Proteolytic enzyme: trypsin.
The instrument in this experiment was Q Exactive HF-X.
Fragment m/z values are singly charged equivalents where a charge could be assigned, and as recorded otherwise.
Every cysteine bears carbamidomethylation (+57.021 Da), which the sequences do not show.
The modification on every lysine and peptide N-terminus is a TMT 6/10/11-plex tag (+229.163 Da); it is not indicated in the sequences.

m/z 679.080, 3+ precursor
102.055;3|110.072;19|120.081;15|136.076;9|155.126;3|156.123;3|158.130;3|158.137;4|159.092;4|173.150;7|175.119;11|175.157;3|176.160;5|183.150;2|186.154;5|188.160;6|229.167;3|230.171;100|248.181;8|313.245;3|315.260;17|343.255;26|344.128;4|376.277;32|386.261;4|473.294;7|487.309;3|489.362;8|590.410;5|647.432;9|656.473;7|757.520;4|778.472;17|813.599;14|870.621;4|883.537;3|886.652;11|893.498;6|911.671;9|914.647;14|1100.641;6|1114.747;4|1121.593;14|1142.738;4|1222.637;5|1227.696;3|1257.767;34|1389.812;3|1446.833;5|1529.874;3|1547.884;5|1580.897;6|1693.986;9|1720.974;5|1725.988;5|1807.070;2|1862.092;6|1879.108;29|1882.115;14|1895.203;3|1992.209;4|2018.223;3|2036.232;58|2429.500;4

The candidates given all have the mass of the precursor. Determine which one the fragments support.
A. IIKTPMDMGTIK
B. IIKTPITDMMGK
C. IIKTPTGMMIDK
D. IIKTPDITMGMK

IIKTPMDMGTIK, option A. The b and y ions that match come to 13 for A, 6 for B, 6 for C and 6 for D.

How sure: 99%
Peak annotations: cleaved tag = 230.171, a1 = 315.260, b1 = 343.255, PMD internal = 344.128, y1 = 376.277, y2 = 489.362, y3 = 590.410, y4 = 647.432, y5 = 778.472, b3 = 813.599, a4 = 886.652, y6 = 893.498, b4 = 914.647, a6 = 1114.747, y8 = 1121.593, b6 = 1142.738, y9 = 1222.637, b7 = 1257.767